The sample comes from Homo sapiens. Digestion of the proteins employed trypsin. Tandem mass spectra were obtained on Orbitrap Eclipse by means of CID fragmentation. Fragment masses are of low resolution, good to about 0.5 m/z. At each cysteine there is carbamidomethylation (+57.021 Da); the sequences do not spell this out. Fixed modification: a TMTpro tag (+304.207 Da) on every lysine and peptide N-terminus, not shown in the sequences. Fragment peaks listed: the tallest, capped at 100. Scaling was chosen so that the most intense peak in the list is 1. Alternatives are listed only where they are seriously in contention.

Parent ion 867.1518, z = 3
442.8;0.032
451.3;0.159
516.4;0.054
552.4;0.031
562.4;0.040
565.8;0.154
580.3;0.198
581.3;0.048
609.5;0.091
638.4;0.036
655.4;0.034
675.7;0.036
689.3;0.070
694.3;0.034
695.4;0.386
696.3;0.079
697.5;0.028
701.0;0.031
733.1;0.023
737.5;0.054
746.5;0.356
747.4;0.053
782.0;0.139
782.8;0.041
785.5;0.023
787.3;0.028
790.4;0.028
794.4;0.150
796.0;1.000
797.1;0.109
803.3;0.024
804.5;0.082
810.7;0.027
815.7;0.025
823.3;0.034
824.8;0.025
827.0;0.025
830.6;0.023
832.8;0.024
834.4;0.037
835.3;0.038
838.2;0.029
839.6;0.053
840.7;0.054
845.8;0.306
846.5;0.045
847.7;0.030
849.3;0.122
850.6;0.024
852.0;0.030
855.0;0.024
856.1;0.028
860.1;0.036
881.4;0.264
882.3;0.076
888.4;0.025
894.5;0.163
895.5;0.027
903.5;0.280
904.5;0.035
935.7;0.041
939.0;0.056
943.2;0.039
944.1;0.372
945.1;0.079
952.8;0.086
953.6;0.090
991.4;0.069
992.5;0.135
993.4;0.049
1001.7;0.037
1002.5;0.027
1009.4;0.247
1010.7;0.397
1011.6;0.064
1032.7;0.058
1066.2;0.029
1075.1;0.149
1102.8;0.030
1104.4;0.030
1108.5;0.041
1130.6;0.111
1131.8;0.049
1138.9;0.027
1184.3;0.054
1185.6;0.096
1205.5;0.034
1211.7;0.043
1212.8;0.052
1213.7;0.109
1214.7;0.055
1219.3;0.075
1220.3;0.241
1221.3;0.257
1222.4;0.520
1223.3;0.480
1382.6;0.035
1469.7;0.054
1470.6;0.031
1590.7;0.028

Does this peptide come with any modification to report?
No, there is none to report.

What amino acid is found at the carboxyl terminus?
Lysine, written K.

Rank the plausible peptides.
KFFVSCNVQSVDEK
P(correct): 99%

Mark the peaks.
mz,ion
451.3,y1 +K
580.3,y2 +E
695.4,y3 +D
794.4,y4 +V
881.4,y5 +S
1009.4,y6 +Q
1108.5,y7 +V
1382.6,y9 +CN
1469.7,y10 +S
737.5,b1 +K
1130.6,b4 +FFV
565.8,b4++
609.5,b5++ +S
746.5,b7++ +CN
796.0,b8++ +V
860.1,b9++ +Q
903.5,b10++ +S
952.8,b11++ +V
1010.7,b12++ +D
1075.1,b13++ +E
991.4,y6-H2O
992.5,y6-NH3
849.3,y12-H2O++
894.5,b10-H2O++
944.1,b11-H2O++
581.3,y2 isotope
696.3,y3 isotope
882.3,y5 isotope
993.4,y6-NH3 isotope
1131.8,b4 isotope
1470.6,y10 isotope

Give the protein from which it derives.
Acyl-coenzyme A thioesterase THEM4 (THEM4, Q5T1C6), residues 207 to 220.

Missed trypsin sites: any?
Yes, 1; the enzyme did not cut after K1.

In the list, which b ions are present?
b1, b4, b5, b7, b8, b9, b10, b11, b12 and b13.